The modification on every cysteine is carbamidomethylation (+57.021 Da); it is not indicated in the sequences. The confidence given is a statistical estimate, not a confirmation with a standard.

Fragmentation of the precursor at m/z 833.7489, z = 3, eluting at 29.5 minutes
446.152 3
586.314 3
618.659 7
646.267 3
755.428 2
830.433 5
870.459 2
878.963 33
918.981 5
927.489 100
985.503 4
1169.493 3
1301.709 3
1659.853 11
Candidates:
#1 SIGGESDPPPSSSGSGGDDKQIALLK - 0.60
Peak assignments: 927.489 is y19²⁺; 878.963 is y18²⁺; 1659.853 is y17; 918.981 is y19-NH3²⁺; 830.433 is y17²⁺; 1301.709 is y13; 646.267 is b7; 870.459 is y18-NH3²⁺

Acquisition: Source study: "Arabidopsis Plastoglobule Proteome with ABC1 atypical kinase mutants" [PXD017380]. The sample was prepared from Arabidopsis thaliana. Experimental condition: strain: Col-0; time: 2.5 weeks growth; medium: soil, 16 hour photoperiod. The proteins underwent trypsin digestion. For these measurements the instrument was Q Exactive.